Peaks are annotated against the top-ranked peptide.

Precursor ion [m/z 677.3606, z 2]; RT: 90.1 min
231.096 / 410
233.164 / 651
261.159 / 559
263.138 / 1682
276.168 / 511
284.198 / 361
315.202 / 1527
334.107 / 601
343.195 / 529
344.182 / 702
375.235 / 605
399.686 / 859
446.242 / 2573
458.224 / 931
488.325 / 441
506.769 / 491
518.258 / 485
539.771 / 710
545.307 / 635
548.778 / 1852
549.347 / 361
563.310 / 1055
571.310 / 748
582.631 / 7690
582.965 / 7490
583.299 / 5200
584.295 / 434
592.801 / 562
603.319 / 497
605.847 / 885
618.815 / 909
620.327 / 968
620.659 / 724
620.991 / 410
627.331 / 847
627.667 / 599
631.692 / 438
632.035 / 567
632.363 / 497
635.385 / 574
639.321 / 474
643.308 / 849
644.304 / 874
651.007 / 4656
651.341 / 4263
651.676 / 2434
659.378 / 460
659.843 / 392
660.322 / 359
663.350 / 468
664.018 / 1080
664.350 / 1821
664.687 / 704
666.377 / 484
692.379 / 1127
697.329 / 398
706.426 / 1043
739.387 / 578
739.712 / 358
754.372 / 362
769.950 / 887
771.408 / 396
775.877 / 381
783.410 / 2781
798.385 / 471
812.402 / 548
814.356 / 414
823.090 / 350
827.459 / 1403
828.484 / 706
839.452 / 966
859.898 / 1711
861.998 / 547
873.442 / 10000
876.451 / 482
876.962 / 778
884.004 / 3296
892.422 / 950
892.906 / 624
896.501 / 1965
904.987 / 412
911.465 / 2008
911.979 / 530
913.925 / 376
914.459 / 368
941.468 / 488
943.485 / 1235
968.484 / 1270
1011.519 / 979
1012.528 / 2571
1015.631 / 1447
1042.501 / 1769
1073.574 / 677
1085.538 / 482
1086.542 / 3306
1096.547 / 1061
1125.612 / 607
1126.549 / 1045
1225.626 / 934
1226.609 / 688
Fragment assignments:
m/z 315.202: a3
m/z 343.195: b3
m/z 458.224: b4
m/z 571.310: b5
m/z 583.299: y5
m/z 666.377: b6-H2O
m/z 783.410: y7
m/z 896.501: y8
m/z 1011.519: y9
m/z 1126.549: y10
m/z 1225.626: y11
Possible sequences:
1) KVN(deam)DILSGFFGR: moderate
Observed mass: 1352.707 Da

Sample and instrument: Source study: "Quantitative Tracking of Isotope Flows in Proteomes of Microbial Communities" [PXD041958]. The study develops a proteomic stable isotope probing method that identifies and quantifies 15N incorporation into thousands of proteins from microbial community samples. It was validated with acid mine drainage biofilm standards of known 15N enrichment and then used to follow 15N flow from established into regrowing biofilms over time. These runs are repeat injections of one dynamic SIP sample at the first time point. Recorded for this sample: organism: acid mine drainage microbial community; material: biofilm; time: time point 0; setting: laboratory bioreactor, 40 °C, aerobic. Proteins were subjected to digestion with trypsin. MS/MS on LTQ Orbitrap Velos, fragmentation by CID.